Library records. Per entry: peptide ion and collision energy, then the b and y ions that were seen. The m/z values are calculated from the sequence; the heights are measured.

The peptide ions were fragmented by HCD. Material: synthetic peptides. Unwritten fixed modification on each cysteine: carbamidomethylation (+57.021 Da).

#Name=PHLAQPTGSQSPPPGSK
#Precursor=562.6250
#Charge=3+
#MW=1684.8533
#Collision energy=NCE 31
m/z 147.113 (I=96) <y(1)>
m/z 234.145 (I=30) <y(2)>
m/z 235.119 (I=252) <b(2)>
m/z 274.153 (I=71) <b(5)++>
m/z 291.166 (I=36) <y(3)>
m/z 291.666 (I=303) <y(6)++>
m/z 322.679 (I=57) <b(6)++>
m/z 335.182 (I=88) <y(7)++>
m/z 348.203 (I=68) <b(3)>
m/z 373.203 (I=131) <b(7)++>
m/z 388.219 (I=128) <y(4)>
m/z 401.714 (I=58) <b(8)++>
m/z 419.240 (I=98) <b(4)>
m/z 442.727 (I=120) <y(9)++>
m/z 445.230 (I=128) <b(9)++>
m/z 485.272 (I=396) <y(5)>
m/z 509.259 (I=103) <b(10)++>
m/z 547.299 (I=682) <b(5)>
m/z 552.775 (I=191) <b(11)++>
m/z 570.288 (I=176) <y(12)++>
m/z 582.325 (I=999) <y(6)>
m/z 644.352 (I=47) <b(6)>
m/z 669.357 (I=638) <y(7)>
m/z 745.399 (I=110) <b(7)>
m/z 797.415 (I=98) <y(8)>
m/z 802.421 (I=115) <b(8)>
m/z 884.447 (I=111) <y(9)>
m/z 889.453 (I=125) <b(9)>
m/z 941.469 (I=212) <y(10)>
m/z 1017.511 (I=45) <b(10)>
m/z 1042.516 (I=52) <y(11)>
m/z 1104.543 (I=61) <b(11)>

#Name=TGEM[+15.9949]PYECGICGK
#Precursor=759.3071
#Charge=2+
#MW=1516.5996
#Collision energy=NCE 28
m/z 147.113 (I=63) <y(1)>
m/z 159.076 (I=36) <b(2)>
m/z 204.134 (I=128) <y(2)>
m/z 288.119 (I=255) <b(3)>
m/z 364.165 (I=167) <y(3)>
m/z 435.154 (I=423) <b(4)>
m/z 534.270 (I=83) <y(5)>
m/z 542.234 (I=132) <y(9)++>
m/z 615.751 (I=192) <y(10)++>
m/z 680.273 (I=40) <y(11)++>
m/z 694.301 (I=116) <y(6)>
m/z 695.271 (I=52) <b(6)>
m/z 823.344 (I=112) <y(7)>
m/z 824.313 (I=59) <b(7)>
m/z 1083.460 (I=999) <y(9)>
m/z 1230.495 (I=57) <y(10)>

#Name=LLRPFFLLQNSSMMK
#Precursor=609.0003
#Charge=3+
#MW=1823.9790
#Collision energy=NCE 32
m/z 147.113 (I=86) <y(1)>
m/z 227.175 (I=45) <b(2)>
m/z 278.153 (I=137) <y(2)>
m/z 383.277 (I=104) <b(3)>
m/z 387.737 (I=135) <b(6)++>
m/z 409.194 (I=92) <y(3)>
m/z 413.183 (I=25) <y(7)++>
m/z 444.279 (I=167) <b(7)++>
m/z 496.226 (I=129) <y(4)>
m/z 500.821 (I=40) <b(8)++>
m/z 583.258 (I=195) <y(5)>
m/z 627.398 (I=215) <b(5)>
m/z 697.301 (I=530) <y(6)>
m/z 774.466 (I=908) <b(6)>
m/z 825.359 (I=469) <y(7)>
m/z 856.455 (I=34) <y(14)++>
m/z 887.550 (I=999) <b(7)>
m/z 938.443 (I=314) <y(8)>
m/z 1000.634 (I=260) <b(8)>
m/z 1051.527 (I=47) <y(9)>
m/z 1128.693 (I=33) <b(9)>

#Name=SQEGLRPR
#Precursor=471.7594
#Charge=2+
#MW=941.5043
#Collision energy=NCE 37
m/z 175.119 (I=833) <y(1)>
m/z 216.098 (I=934) <b(2)>
m/z 272.172 (I=999) <y(2)>
m/z 299.693 (I=334) <y(5)++>
m/z 727.421 (I=336) <y(6)>

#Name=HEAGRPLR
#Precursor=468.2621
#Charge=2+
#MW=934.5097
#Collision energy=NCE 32
m/z 175.119 (I=999) <y(1)>
m/z 267.109 (I=758) <b(2)>
m/z 335.211 (I=834) <y(6)++>
m/z 385.256 (I=452) <y(3)>
m/z 399.733 (I=195) <y(7)++>
m/z 669.415 (I=479) <y(6)>
m/z 761.405 (I=414) <b(7)>
m/z 798.458 (I=180) <y(7)>

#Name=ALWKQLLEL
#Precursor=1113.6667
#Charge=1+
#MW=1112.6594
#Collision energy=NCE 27
m/z 371.208 (I=237) <b(3)>
m/z 499.303 (I=198) <b(4)>
m/z 627.361 (I=646) <b(5)>
m/z 740.445 (I=999) <b(6)>
m/z 743.466 (I=242) <y(6)>
m/z 853.529 (I=995) <b(7)>
m/z 929.545 (I=219) <y(7)>
m/z 982.572 (I=736) <b(8)>

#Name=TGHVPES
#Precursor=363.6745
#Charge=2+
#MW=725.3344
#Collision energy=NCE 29
m/z 106.050 (I=521) <y(1)>
m/z 159.076 (I=16) <b(2)>
m/z 198.106 (I=19) <b(4)++>
m/z 235.092 (I=20) <y(2)>
m/z 246.632 (I=58) <b(5)++>
m/z 296.135 (I=999) <b(3)>
m/z 311.153 (I=33) <b(6)++>
m/z 332.145 (I=88) <y(3)>
m/z 395.204 (I=711) <b(4)>
m/z 492.257 (I=154) <b(5)>
m/z 621.299 (I=79) <b(6)>

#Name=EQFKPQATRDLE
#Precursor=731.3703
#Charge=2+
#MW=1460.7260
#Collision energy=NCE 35
m/z 148.060 (I=10) <y(1)>
m/z 258.108 (I=234) <b(2)>
m/z 261.145 (I=5) <y(2)>
m/z 405.177 (I=24) <b(3)>
m/z 465.238 (I=51) <y(8)++>
m/z 465.738 (I=16) <b(8)++>
m/z 529.285 (I=38) <y(9)++>
m/z 532.273 (I=15) <y(4)>
m/z 533.272 (I=4) <b(4)>
m/z 601.302 (I=9) <b(10)++>
m/z 602.820 (I=3) <y(10)++>
m/z 630.325 (I=6) <b(5)>
m/z 633.320 (I=33) <y(5)>
m/z 657.844 (I=10) <b(11)++>
m/z 704.357 (I=65) <y(6)>
m/z 832.416 (I=50) <y(7)>
m/z 929.469 (I=999) <y(8)>
m/z 930.468 (I=352) <b(8)>
m/z 1057.564 (I=88) <y(9)>
m/z 1204.632 (I=88) <y(10)>

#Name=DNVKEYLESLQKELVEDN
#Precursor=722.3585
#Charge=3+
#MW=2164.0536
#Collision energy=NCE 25
m/z 133.061 (I=360) <y(1)>
m/z 230.077 (I=200) <b(2)>
m/z 248.088 (I=290) <y(2)>
m/z 329.146 (I=112) <b(3)>
m/z 377.130 (I=333) <y(3)>
m/z 431.719 (I=33) <b(7)++>
m/z 457.241 (I=25) <b(4)>
m/z 476.199 (I=141) <y(4)>
m/z 487.743 (I=49) <y(8)++>
m/z 496.240 (I=95) <b(8)++>
m/z 539.756 (I=91) <b(9)++>
m/z 544.285 (I=33) <y(9)++>
m/z 586.283 (I=81) <b(5)>
m/z 587.801 (I=52) <y(10)++>
m/z 589.283 (I=32) <y(5)>
m/z 596.298 (I=29) <b(10)++>
m/z 724.375 (I=34) <b(12)++>
m/z 749.346 (I=134) <b(6)>
m/z 788.896 (I=435) <b(13)++>
m/z 845.438 (I=999) <b(14)++>
m/z 846.420 (I=298) <y(7)>
m/z 862.430 (I=218) <b(7)>
m/z 894.973 (I=802) <b(15)++>
m/z 959.494 (I=380) <b(16)++>
m/z 968.499 (I=26) <y(16)++>
m/z 974.479 (I=178) <y(8)>
m/z 991.473 (I=271) <b(8)>
m/z 1017.007 (I=484) <b(17)++>
m/z 1078.505 (I=150) <b(9)>
m/z 1174.595 (I=43) <y(10)>
m/z 1191.589 (I=79) <b(10)>
m/z 1319.648 (I=72) <b(11)>

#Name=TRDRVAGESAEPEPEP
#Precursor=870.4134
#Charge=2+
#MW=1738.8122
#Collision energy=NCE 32
m/z 116.071 (I=82) <y(1)>
m/z 258.156 (I=61) <b(2)>
m/z 342.166 (I=396) <y(3)>
m/z 373.183 (I=192) <b(3)>
m/z 522.265 (I=55) <b(10)++>
m/z 568.261 (I=105) <y(5)>
m/z 586.786 (I=491) <b(11)++>
m/z 635.313 (I=90) <b(12)++>
m/z 699.834 (I=930) <b(13)++>
m/z 748.360 (I=117) <b(14)++>
m/z 812.882 (I=999) <b(15)++>
m/z 885.454 (I=66) <b(8)>
m/z 1043.523 (I=60) <b(10)>
m/z 1172.565 (I=223) <b(11)>
m/z 1367.644 (I=76) <y(13)>
m/z 1398.661 (I=103) <b(13)>

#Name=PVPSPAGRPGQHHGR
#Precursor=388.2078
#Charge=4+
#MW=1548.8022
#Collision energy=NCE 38
m/z 175.119 (I=396) <y(1)>
m/z 197.128 (I=235) <b(2)>
m/z 232.140 (I=253) <y(2)>
m/z 369.199 (I=304) <y(3)>
m/z 390.539 (I=221) <y(11)+++>
m/z 394.699 (I=181) <y(7)++>
m/z 501.260 (I=297) <y(9)++>
m/z 506.258 (I=94) <y(4)>
m/z 536.779 (I=714) <y(10)++>
m/z 585.305 (I=999) <y(11)++>
m/z 628.821 (I=387) <y(12)++>
m/z 634.317 (I=104) <y(5)>
m/z 788.391 (I=770) <y(7)>